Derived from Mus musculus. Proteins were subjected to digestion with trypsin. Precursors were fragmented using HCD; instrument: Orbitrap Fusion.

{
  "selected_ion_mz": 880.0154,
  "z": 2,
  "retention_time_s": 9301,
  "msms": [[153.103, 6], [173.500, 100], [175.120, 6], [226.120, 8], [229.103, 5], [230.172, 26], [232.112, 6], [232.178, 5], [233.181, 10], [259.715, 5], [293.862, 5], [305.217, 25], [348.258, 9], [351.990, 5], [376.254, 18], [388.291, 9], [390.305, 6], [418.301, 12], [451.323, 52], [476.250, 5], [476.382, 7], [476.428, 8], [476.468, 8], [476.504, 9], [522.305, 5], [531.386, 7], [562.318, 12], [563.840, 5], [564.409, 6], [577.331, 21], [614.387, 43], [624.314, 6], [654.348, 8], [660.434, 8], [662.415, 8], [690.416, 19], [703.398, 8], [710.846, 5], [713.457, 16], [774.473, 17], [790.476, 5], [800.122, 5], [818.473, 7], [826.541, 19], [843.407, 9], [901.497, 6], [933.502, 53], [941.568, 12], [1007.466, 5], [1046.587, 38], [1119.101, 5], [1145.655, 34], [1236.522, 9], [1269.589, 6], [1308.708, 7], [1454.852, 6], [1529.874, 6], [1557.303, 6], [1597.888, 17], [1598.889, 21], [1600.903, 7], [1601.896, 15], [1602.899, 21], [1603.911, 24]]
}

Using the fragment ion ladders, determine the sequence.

The precursor m/z of 880.0154 at charge 2+ translates to a neutral mass of 1758.016 Da.

Beginning at water plus a proton (19.018), read the y ions from the C-terminus:
y1 451.323: +432.305 = K(+304.21)
y2 614.387: +163.064 = Y
y3 713.457: +99.070 = V
y4 826.541: +113.084 = L/I
y5 941.568: +115.027 = D
Going from the last y ion to the whole peptide (MH+): 817.46 = a stretch that the mass alone does not identify

The b series is read from the N-terminus and starts from a proton (1.007):
b1 376.254: +375.247 = A with the terminal +304.21
b3 577.331: +201.077 = a gap that could be N + S
b4 690.416: +113.085 = L/I
b5 818.473: +128.057 = Q
b6 933.502: +115.029 = D
b7 1046.587: +113.085 = L/I
b8 1145.655: +99.068 = V
b9 1308.708: +163.053 = Y
From the last b ion to the whole peptide (MH+ - H2O): 432.30 = K(+304.21)

Result: (tmtpro)-A<201.077>LQDLVYK(tmtpro), incomplete where a mass is shown. Mass does not tell L from I, so L stands for either.

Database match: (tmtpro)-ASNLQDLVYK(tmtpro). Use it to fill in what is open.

201.077 = SN (calculated 201.075)
The peptide's calculated mass is 1758.017 Da.

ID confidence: 0.99
Explained peaks: 305.217 cleaved tag, 348.258 a1, 376.254 b1, 451.323 y1, 577.331 b3, 614.387 y2, 662.415 a4, 690.416 b4, 713.457 y3, 790.476 a5, 818.473 b5, 826.541 y4, 933.502 b6, 941.568 y5, 1046.587 b7, 1145.655 b8, 1308.708 b9